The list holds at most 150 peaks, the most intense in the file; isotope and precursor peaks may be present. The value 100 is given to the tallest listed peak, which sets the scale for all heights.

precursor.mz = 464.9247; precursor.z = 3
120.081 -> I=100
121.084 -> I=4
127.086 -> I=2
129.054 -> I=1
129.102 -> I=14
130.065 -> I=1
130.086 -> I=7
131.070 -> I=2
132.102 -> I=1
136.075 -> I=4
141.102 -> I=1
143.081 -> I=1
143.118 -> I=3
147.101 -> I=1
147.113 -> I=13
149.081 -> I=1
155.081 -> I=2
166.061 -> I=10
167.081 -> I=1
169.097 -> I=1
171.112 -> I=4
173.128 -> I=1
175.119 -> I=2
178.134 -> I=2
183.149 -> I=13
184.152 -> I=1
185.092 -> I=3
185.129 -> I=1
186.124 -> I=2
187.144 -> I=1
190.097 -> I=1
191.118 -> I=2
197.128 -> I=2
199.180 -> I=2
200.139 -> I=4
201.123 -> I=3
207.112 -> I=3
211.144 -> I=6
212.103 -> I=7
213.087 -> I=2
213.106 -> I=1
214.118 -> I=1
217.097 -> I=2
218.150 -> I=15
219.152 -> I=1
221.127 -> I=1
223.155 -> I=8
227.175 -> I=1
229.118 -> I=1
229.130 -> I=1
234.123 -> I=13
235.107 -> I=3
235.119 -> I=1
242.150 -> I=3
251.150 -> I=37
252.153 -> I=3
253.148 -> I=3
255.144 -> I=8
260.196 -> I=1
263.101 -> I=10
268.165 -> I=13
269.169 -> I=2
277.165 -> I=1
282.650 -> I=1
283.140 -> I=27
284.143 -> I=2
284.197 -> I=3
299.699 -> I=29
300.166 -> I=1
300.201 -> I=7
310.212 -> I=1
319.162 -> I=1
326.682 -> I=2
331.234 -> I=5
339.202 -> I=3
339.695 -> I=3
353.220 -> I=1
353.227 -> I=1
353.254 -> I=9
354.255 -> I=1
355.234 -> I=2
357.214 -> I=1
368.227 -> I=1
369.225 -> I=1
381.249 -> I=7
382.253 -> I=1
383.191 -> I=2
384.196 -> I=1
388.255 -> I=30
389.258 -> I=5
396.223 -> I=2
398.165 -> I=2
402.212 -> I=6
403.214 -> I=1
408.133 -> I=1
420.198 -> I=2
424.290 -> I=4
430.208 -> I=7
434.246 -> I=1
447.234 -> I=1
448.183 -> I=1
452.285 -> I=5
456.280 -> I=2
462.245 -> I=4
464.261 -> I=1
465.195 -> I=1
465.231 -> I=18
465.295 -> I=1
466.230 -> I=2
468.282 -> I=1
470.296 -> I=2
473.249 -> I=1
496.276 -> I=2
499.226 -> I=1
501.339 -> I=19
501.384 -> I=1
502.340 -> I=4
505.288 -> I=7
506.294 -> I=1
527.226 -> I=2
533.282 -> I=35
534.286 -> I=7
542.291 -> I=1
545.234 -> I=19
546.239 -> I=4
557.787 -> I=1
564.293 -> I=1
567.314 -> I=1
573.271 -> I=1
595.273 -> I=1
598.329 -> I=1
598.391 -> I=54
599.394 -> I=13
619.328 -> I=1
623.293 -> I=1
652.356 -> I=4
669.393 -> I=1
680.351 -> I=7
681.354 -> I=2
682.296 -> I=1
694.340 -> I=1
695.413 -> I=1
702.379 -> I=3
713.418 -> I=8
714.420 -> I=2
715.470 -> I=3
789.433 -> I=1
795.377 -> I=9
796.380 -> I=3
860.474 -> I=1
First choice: LHPGGAFDPLGLAK (confidence 0.99)
Protein: Chlorophyll a-b binding protein, chloroplastic (AXG93_3036s1330, A0A176WA68); Position in protein: 210-223; Organism: Marchantia polymorpha; Order not fixed by the main ion series: L1-H2, P3-G5
Annotated peaks: y(1) at 147.113, y(2) at 218.150, y(3) at 331.234, y(4) at 388.255, y(5) at 501.339, y(6) at 598.391, y(6)²⁺ at 299.699, y(7) at 713.418, y(7)²⁺ at 357.214, b(2) at 251.150, b(5) at 462.245, b(6) at 533.282, b(7) at 680.351, b(8) at 795.377, y(1)-H2O at 129.102, y(1)-NH3 at 130.086, y(2)-H2O at 200.139, y(2)-NH3 at 201.123, y(7)-H2O at 695.413, a(2) at 223.155, a(6) at 505.288, a(7) at 652.356, internal PG-CO at 127.086, internal LG-CO at 143.118, internal PG at 155.081, internal LG at 171.112, internal PL-CO at 183.149, internal DP-CO at 185.092, internal LA at 185.129, internal PL at 211.144, internal PGG at 212.103, internal DP at 213.087, internal FD-CO at 235.107, internal HP at 235.119, internal GLA at 242.150, internal FD at 263.101, internal PLG at 268.165, internal PGGA at 283.140, internal LGL at 284.197, internal LGLA at 355.234, internal PLGL at 381.249, internal DPLG at 383.191, internal PGGAF at 430.208, internal PLGLA at 452.285, internal PGGAFD at 545.234, immonium F at 120.081, immonium F 13C at 121.084, internal PL-CO 13C at 184.152, internal PGG 13C at 213.106, y(2) 13C at 219.152, b(2) 13C at 252.153, internal PLG 13C at 269.169, internal PGGA 13C at 284.143, y(6)²⁺ 13C at 300.201, internal PLGL 13C at 382.253, internal DPLG 13C at 384.196, y(4) 13C at 389.258, y(5) 13C at 502.340, a(6) 13C at 506.294, b(6) 13C at 534.286, internal PGGAFD 13C at 546.239, y(6) 13C at 599.394, b(7) 13C at 681.354, y(7) 13C at 714.420, b(8) 13C at 796.380

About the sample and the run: Taxon: Marchantia polymorpha. The protease used was trypsin. Acquired on Orbitrap Exploris 480 with HCD.